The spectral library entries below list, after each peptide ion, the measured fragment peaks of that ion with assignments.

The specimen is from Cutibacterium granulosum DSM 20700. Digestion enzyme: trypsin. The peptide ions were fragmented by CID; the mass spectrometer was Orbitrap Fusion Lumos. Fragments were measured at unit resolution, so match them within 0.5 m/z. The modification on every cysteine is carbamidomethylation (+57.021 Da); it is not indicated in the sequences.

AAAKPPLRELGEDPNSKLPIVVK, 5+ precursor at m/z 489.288
(142.99; 47) [b2+]
(187.06; 42)
(200.10; 62)
(246.15; 44) [y2+]
(268.86; 49)
(278.40; 113) [y5++]
(334.97; 48)
(345.30; 243) [y3+]
(365.81; 579)
(403.02; 53)
(404.09; 53)
(412.07; 114) [b12+++]
(442.50; 113) [y8++]
(450.48; 265) [b13+++]
(458.37; 43) [y4+]
(471.29; 46)
(472.29; 62)
(473.46; 44)
(474.50; 42)
(480.26; 73)
(482.26; 42)
(483.09; 95)
(499.33; 70)
(500.15; 53)
(502.04; 92)
(504.39; 41)
(524.55; 111) [b10++]
(526.45; 61)
(527.66; 58)
(539.13; 77)
(546.45; 53)
(548.06; 1000) [y10++]
(549.03; 180)
(553.05; 163) [b11++]
(555.41; 171) [y5+]
(556.41; 51) [y5+ M+1]
(571.74; 94)
(576.24; 736)
(585.35; 93)
(586.75; 41)
(592.54; 56)
(593.86; 289)
(594.58; 48)
(598.88; 53)
(602.95; 42)
(604.06; 263)
(605.29; 164)
(606.10; 118)
(617.30; 139) [b12++]
(618.06; 176)
(624.21; 85)
(625.98; 41)
(630.25; 184) [b18+++]
(630.91; 40)
(639.42; 72)
(641.83; 51)
(662.68; 57)
(668.54; 60) [y6+]
(675.10; 572) [b13++]
(676.05; 119)
(700.31; 76)
(701.24; 203) [y19+++]
(701.87; 136)
(888.54; 47)
Estimated probability: 0.99

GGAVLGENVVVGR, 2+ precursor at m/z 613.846
(186.12; 36) [b3+]
(215.11; 24) [y2-NH3+]
(232.12; 377) [y2+]
(233.12; 50)
(257.13; 188) [a4+]
(271.11; 33)
(285.18; 213) [b4+]
(286.15; 28)
(299.13; 73)
(325.27; 26)
(331.21; 481) [y3+]
(332.24; 62)
(353.25; 82)
(370.28; 252) [a5+]
(371.25; 45)
(398.28; 461) [b5+]
(399.24; 91) [b5+ M+1]
(427.35; 37) [a6+]
(430.28; 388) [y4+]
(431.26; 41) [y4+ M+1]
(455.31; 107) [b6+]
(471.87; 36) [y9++]
(489.35; 57)
(499.39; 25)
(521.48; 80) [y10++]
(529.38; 89) [y5+]
(566.29; 36) [b7-H2O+]
(567.31; 25)
(584.28; 115) [b7+]
(585.42; 38)
(588.33; 89)
(591.47; 34)
(595.26; 36)
(596.37; 28)
(601.27; 34)
(605.08; 116) [precursor-H2O++]
(643.43; 130) [y6+]
(644.42; 35) [y6+ M+1]
(717.33; 27)
(719.41; 34)
(730.50; 37)
(734.81; 63)
(742.98; 103)
(772.48; 147) [y7+]
(773.51; 40) [y7+ M+1]
(780.41; 89) [b9-NH3+]
(781.44; 38) [b9-NH3+ M+1]
(783.67; 25)
(797.51; 256) [b9+]
(798.51; 69) [b9+ M+1]
(820.54; 60)
(827.66; 27)
(829.46; 1000) [y8+]
(830.49; 401) [y8+ M+1]
(879.51; 43) [b10-NH3+]
(880.48; 27) [b10-NH3+ M+1]
(896.52; 384) [b10+]
(897.50; 117) [b10+ M+1]
(942.61; 404) [y9+]
(943.59; 208) [y9+ M+1]
(978.56; 58) [b11-NH3+]
(995.61; 525) [b11+]
(996.65; 209) [b11+ M+1]
(1052.73; 32) [b12+]
Estimated probability: 0.99

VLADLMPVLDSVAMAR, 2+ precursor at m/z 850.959
(300.18; 37)
(344.21; 17)
(353.26; 13)
(360.08; 13)
(377.28; 22) [y3+]
(381.13; 14)
(399.19; 61) [b4+]
(413.23; 20)
(431.19; 15)
(437.33; 20)
(441.28; 15)
(448.32; 27) [y4+]
(457.25; 20)
(459.29; 16)
(467.39; 18)
(484.39; 36) [a5+]
(485.26; 11)
(494.28; 12)
(512.30; 148) [b5+]
(513.24; 20) [b5+ M+1]
(526.25; 11)
(528.40; 18)
(530.31; 65) [y5-NH3+]
(544.29; 88)
(547.30; 11)
(550.34; 14)
(567.38; 34)
(572.29; 38)
(598.36; 28)
(615.38; 43) [a6+]
(625.38; 40) [b6-H2O+]
(634.42; 29) [y6+]
(643.39; 440) [b6+]
(644.33; 79) [b6+ M+1]
(716.36; 11)
(745.12; 17)
(749.43; 89) [y7+]
(750.34; 19) [y7+ M+1]
(797.57; 11)
(811.32; 11)
(827.48; 11)
(839.52; 36) [b8+]
(840.45; 12) [b8+ M+1]
(841.92; 10)
(862.47; 47) [y8+]
(935.41; 10)
(944.73; 12)
(952.65; 24) [b9+]
(961.56; 17)
(1058.63; 1000) [y10+]
(1059.68; 370) [y10+ M+1]
(1067.68; 14) [b10+]
(1068.73; 15)
(1189.67; 206) [y11+]
(1190.72; 86) [y11+ M+1]
(1235.90; 12)
(1253.65; 11)
(1302.80; 27) [y12+]
(1324.80; 21) [b13+]
(1417.79; 15)
(1456.05; 11)
(1526.90; 14) [b15+]
Estimated probability: 0.99